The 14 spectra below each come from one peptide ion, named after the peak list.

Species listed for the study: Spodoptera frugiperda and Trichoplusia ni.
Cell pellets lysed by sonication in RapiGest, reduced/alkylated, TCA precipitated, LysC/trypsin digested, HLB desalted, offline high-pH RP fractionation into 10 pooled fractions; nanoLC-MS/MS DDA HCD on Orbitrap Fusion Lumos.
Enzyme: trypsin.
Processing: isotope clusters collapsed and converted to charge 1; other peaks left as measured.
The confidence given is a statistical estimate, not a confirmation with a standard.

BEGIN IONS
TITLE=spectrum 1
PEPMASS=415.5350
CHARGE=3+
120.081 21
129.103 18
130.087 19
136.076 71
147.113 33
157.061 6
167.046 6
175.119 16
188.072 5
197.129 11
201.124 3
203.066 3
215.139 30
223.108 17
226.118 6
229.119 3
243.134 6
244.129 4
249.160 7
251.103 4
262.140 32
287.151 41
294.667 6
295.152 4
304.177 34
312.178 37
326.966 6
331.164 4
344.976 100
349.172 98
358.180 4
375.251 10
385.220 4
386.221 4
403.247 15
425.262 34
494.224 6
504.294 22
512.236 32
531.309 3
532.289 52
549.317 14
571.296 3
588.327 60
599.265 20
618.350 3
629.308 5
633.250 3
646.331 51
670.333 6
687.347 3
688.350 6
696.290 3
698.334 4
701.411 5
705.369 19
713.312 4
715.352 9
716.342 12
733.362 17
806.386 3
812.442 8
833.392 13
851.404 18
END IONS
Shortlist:
  FRVENSYSDK (0.99)
Annotated peaks: 349.172 = y3 | 136.076 = imm. Y | 532.289 = b4 | 646.331 = b5 | 287.151 = b2-NH3 | 304.177 = b2 | 147.113 = y1 | 262.140 = y2 | 512.236 = y4 | 504.294 = a4 | 120.081 = imm. F | 599.265 = y5 | 705.369 = a6 | 130.087 = y1-NH3 | 129.103 = y1-H2O | 223.108 = int SY-CO | 733.362 = b6 | 403.247 = b3 | 716.342 = b6-NH3 | 375.251 = a3 | 715.352 = b6-H2O | 494.224 = y4-H2O | 629.308 = b5-NH3 | 244.129 = y2-H2O | 331.164 = y3-H2O | 713.312 = y6 | 251.103 = int SY | 358.180 = b6-H2O^2 | 386.221 = b3-NH3 | 385.220 = int RVE | 203.066 = int SD | 696.290 = y6-NH3 | 229.119 = int VE | 201.124 = int VE-CO

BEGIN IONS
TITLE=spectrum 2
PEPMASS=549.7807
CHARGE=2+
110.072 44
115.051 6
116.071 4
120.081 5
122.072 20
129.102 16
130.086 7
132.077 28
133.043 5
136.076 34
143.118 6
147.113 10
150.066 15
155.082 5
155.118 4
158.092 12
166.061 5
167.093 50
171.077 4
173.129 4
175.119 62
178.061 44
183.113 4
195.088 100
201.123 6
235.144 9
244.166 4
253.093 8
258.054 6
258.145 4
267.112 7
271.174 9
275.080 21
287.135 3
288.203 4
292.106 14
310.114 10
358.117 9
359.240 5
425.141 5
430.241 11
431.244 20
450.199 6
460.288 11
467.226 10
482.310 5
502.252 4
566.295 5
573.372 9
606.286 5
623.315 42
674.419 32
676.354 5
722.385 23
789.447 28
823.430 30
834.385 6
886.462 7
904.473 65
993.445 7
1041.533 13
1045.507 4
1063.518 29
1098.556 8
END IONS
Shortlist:
  GHDDTLTAIR (0.99)
Annotated peaks: 195.088 = b2 | 904.473 = y8 | 175.119 = y1 | 167.093 = a2 | 110.072 = imm. H | 674.419 = y6 | 789.447 = y7 | 292.106 = b3-H2O | 1041.533 = y9 | 158.092 = y1-NH3 | 460.288 = y4 | 310.114 = b3 | 573.372 = y5 | 271.174 = y2-NH3 | 253.093 = int HD | 1098.556 = parent | 886.462 = y8-H2O | 359.240 = y3 | 425.141 = b4 | 288.203 = y2

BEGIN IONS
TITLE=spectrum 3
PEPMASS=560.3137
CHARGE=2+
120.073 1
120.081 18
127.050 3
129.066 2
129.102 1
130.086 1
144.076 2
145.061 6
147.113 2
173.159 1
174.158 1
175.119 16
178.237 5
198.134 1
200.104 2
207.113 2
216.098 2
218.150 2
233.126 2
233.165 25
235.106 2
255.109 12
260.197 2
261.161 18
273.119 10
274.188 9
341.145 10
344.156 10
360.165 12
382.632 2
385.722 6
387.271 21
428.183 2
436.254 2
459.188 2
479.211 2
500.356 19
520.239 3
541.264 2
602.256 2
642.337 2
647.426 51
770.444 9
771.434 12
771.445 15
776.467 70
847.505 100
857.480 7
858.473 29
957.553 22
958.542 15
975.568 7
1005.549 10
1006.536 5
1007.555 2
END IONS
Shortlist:
  GSQAEFIIVR (0.99)
Annotated peaks: 847.505 = y7 | 776.467 = y6 | 647.426 = y5 | 233.165 = int FI-CO | 957.553 = y8-H2O | 387.271 = y3 | 500.356 = y4 | 120.081 = imm. F | 261.161 = int FI | 175.119 = y1 | 958.542 = y8-NH3 | 255.109 = b3-H2O | 273.119 = b3 | 344.156 = b4 | 274.188 = y2 | 975.568 = y8 | 145.061 = b2 | 127.050 = b2-H2O | 216.098 = int SQ | 200.104 = int QA | 602.256 = b6-H2O

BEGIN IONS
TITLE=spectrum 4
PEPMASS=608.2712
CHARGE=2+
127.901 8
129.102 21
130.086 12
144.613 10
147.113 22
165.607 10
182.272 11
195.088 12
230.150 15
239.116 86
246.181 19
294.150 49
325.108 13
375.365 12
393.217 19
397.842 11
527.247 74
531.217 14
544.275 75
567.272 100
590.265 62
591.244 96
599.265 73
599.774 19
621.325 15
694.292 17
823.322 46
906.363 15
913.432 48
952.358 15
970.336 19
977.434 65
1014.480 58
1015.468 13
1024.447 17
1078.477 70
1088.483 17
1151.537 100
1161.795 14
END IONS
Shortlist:
  HTEYYEM[+15.9949]VK (0.99)
Annotated peaks: 239.116 = b2 | 599.265 = parent-H2O^2 | 1078.477 = y8 | 977.434 = y7 | 1014.480 = y8-CH4SO | 913.432 = y7-CH4SO | 823.322 = b6 | 147.113 = y1 | 129.102 = y1-H2O | 246.181 = y2 | 393.217 = y3 | 694.292 = b5 | 621.325 = y5-CH4SO | 906.363 = b7-CH4SO | 952.358 = b7-H2O | 531.217 = b4 | 130.086 = y1-NH3

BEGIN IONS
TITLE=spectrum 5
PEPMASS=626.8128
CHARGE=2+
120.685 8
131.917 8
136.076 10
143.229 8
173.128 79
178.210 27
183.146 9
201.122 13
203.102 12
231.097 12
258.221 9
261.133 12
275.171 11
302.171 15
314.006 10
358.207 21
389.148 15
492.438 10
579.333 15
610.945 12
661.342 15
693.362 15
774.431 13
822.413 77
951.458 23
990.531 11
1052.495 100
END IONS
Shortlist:
  SLTEENYQLR (0.99)
Annotated peaks: 1052.495 = y8 | 173.128 = a2 | 822.413 = y6 | 951.458 = y7 | 693.362 = y5 | 302.171 = b3 | 579.333 = y4 | 201.122 = b2 | 203.102 = int TE-CO | 231.097 = int TE | 136.076 = imm. Y

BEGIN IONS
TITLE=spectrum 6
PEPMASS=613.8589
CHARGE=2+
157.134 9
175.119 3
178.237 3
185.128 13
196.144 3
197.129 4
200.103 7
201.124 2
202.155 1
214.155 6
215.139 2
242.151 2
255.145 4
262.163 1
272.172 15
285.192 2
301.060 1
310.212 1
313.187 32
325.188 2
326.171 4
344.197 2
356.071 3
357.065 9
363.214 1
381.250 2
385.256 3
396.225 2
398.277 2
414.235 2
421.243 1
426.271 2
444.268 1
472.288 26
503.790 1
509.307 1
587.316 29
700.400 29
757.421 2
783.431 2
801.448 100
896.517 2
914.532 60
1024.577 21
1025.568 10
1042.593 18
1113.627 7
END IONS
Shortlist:
  LAQITLDSIPR (0.99)
Annotated peaks: 801.448 = y7 | 914.532 = y8 | 313.187 = b3 | 587.316 = y5 | 700.400 = y6 | 472.288 = y4 | 1024.577 = y9-H2O | 1042.593 = y9 | 272.172 = y2 | 185.128 = b2 | 1025.568 = y9-NH3 | 157.134 = a2 | 200.103 = int AQ | 1113.627 = y10 | 214.155 = int QI-CO | 255.145 = y2-NH3 | 197.129 = int IT-H2O | 385.256 = y3 | 175.119 = y1 | 242.151 = int QI | 201.124 = int SI | 215.139 = int IT | 285.192 = a3 | 398.277 = a4 | 783.431 = y7-H2O | 426.271 = b4 | 414.235 = int AQIT | 896.517 = y8-H2O | 509.307 = b5-H2O

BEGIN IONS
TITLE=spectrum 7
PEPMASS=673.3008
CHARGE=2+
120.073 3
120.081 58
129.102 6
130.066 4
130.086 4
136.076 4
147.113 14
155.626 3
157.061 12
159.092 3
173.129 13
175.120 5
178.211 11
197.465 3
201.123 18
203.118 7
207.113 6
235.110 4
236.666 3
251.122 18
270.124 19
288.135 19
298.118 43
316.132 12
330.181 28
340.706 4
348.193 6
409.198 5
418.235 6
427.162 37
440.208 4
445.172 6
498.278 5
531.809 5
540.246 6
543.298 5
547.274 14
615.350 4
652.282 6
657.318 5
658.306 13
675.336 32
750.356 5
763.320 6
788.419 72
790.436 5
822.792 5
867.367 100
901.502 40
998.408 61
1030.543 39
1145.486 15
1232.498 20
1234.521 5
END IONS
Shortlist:
  LSFMSQNEMMK (0.99)
Annotated peaks: 867.367 = y7 | 998.408 = y8 | 120.081 = imm. F | 330.181 = b3-H2O | 1232.498 = y10 | 201.123 = b2 | 1145.486 = y9 | 147.113 = y1 | 173.129 = a2 | 348.193 = b3 | 652.282 = y5 | 763.320 = y6-NH3 | 129.102 = y1-H2O | 207.113 = int SF-CO | 409.198 = y3 | 130.086 = y1-NH3 | 235.110 = int SF

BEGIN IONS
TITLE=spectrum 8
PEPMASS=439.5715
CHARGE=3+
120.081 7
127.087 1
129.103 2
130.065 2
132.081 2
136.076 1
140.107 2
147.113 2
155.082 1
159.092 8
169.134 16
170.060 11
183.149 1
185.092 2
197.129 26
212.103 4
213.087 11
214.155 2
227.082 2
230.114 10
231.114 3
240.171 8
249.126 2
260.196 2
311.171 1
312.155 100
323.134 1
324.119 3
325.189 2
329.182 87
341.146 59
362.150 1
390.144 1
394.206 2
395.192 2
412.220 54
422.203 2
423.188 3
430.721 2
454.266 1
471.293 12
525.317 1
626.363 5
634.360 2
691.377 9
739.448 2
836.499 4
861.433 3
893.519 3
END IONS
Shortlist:
  EFFGPLTLHQK (0.90)
Annotated peaks: 120.081 = imm. F | 626.363 = y5 | 836.499 = y7 | 893.519 = y8 | 739.448 = y6 | 147.113 = y1 | 249.126 = a2 | 129.103 = y1-H2O | 525.317 = y4

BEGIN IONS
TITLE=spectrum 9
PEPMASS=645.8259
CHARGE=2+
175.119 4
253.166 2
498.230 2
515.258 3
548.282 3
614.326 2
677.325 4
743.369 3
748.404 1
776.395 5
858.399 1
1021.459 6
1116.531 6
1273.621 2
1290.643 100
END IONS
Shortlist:
  IRYDEVPQDR (0.99)
Annotated peaks: 1290.643 = parent | 1116.531 = b9 | 1021.459 = y8 | 776.395 = b6 | 175.119 = y1 | 677.325 = b5 | 743.369 = y6 | 548.282 = b4 | 515.258 = y4 | 253.166 = b2-NH3 | 614.326 = y5 | 498.230 = y4-NH3 | 858.399 = y7 | 748.404 = a6

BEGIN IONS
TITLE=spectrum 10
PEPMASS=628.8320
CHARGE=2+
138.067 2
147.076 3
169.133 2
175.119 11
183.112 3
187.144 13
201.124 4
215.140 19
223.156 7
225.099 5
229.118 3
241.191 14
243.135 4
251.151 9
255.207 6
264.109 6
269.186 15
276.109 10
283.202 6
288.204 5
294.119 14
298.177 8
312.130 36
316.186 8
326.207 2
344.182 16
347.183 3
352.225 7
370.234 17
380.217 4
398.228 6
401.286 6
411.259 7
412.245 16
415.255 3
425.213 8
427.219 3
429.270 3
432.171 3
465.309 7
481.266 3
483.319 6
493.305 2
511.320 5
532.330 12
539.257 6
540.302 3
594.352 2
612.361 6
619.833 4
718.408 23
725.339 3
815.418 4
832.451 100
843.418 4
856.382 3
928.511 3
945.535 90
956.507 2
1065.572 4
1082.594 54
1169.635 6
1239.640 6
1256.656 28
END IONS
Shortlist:
  SSHLNWMIIR (0.99)
Annotated peaks: 832.451 = y6 | 945.535 = y7 | 1082.594 = y8 | 312.130 = b3 | 1256.656 = parent | 718.408 = y5 | 294.119 = b3-H2O | 532.330 = y4 | 175.119 = y1 | 251.151 = int HL | 425.213 = b4 | 223.156 = int HL-CO | 401.286 = y3 | 1169.635 = y9 | 539.257 = b5 | 288.204 = y2 | 225.099 = int SH | 619.833 = parent-H2O^2 | 815.418 = y6-NH3 | 1065.572 = y8-NH3 | 928.511 = y7-NH3 | 147.076 = a2 | 856.382 = b7 | 725.339 = b6 | 432.171 = int NWM

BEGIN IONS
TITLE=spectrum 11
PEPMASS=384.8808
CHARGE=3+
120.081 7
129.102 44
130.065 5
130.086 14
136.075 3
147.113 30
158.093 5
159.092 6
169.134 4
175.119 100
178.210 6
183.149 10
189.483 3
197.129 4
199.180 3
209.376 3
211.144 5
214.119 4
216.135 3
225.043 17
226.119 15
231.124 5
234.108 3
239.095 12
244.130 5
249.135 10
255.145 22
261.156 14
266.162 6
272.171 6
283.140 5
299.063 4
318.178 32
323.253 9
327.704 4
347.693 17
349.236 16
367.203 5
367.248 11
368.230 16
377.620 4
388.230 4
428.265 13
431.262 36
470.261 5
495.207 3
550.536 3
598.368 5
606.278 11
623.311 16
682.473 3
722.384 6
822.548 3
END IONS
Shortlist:
  KHWGGGVLGNK (0.99)
Annotated peaks: 129.102 = y1-H2O | 431.262 = y4 | 318.178 = y3 | 147.113 = y1 | 623.311 = b6 | 261.156 = y2 | 130.086 = y1-NH3 | 606.278 = b6-NH3 | 249.135 = b2-NH3 | 159.092 = imm. W | 266.162 = b2 | 244.130 = y2-NH3 | 214.119 = int GGV | 216.135 = y4^2

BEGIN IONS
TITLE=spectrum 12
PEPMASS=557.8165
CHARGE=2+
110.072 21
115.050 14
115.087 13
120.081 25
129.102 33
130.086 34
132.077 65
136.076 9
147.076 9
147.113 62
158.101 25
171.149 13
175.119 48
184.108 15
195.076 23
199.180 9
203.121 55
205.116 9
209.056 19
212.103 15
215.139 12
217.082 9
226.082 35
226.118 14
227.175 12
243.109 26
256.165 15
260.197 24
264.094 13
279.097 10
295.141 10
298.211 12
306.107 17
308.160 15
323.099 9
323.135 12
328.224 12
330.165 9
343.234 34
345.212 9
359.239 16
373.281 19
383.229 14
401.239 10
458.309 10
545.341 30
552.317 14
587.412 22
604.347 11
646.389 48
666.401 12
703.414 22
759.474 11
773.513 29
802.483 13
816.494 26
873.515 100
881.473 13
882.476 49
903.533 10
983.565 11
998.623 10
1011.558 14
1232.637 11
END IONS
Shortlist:
  NPTVVNFPVK (0.99)
Annotated peaks: 147.113 = y1 | 130.086 = y1-NH3 | 343.234 = y3 | 129.102 = y1-H2O | 120.081 = imm. F | 195.076 = b2-NH3 | 703.414 = y6 | 212.103 = b2 | 184.108 = a2 | 802.483 = y7 | 604.347 = y5 | 983.565 = y9-NH3 | 295.141 = b3-H2O | 903.533 = y8

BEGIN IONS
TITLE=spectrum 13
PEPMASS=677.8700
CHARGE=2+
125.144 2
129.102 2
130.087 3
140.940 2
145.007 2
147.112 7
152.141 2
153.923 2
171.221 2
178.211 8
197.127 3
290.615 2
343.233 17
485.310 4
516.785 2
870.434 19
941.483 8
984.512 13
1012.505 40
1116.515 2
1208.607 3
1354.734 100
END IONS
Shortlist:
  RAVPTETDAAPVK (0.90)
Annotated peaks: 1354.734 = parent | 1012.505 = b10 | 870.434 = b8 | 343.233 = y3 | 984.512 = a10 | 941.483 = b9 | 147.112 = y1 | 485.310 = y5 | 1208.607 = b12 | 197.127 = int VP | 130.087 = y1-NH3 | 129.102 = y1-H2O

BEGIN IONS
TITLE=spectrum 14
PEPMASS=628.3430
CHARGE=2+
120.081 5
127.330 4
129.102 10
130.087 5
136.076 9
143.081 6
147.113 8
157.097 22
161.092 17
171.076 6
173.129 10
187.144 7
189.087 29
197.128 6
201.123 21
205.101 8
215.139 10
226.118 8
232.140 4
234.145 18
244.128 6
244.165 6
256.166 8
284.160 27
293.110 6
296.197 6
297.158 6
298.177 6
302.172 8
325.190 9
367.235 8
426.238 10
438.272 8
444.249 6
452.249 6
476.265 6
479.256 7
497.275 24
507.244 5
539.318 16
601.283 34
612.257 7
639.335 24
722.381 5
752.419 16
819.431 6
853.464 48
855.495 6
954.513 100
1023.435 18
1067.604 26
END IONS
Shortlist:
  TSITTLYEISK (0.99)
Annotated peaks: 954.513 = y8 | 853.464 = y7 | 189.087 = b2 | 284.160 = b3-H2O | 1067.604 = y9 | 639.335 = y5 | 201.123 = int SI | 234.145 = y2 | 161.092 = a2 | 752.419 = y6 | 129.102 = y1-H2O | 173.129 = int SI-CO | 215.139 = int IT | 136.076 = imm. Y | 302.172 = b3 | 147.113 = y1 | 187.144 = int IT-CO | 476.265 = y4 | 197.128 = int IT-H2O | 171.076 = b2-H2O | 130.087 = y1-NH3 | 507.244 = int TLYE